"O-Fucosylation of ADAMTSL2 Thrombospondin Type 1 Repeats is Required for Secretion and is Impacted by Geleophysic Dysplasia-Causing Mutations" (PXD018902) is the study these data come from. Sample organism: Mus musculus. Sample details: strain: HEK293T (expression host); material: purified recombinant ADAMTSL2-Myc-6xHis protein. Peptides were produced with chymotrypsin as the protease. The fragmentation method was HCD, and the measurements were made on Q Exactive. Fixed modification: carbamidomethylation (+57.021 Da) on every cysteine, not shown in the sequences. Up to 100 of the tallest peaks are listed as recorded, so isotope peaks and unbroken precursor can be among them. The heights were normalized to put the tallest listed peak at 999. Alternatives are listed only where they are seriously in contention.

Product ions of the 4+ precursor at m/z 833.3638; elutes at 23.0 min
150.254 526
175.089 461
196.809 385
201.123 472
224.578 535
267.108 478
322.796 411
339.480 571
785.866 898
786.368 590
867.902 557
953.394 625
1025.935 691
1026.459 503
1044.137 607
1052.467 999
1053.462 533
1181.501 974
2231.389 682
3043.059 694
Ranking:
#1 AMCVRYDGVEVDDSYCDALTRPEPVHEF, probability 60%
#2 anything else, probability 40%
Peak assignments: y13 2+ (785.866), y17 2+ (1025.935), b8 (953.394), b9 (1052.467), b10 (1181.501), a2 (175.089), internal HE (267.108), y13 2+ iso1 (786.368), b9 iso1 (1053.462)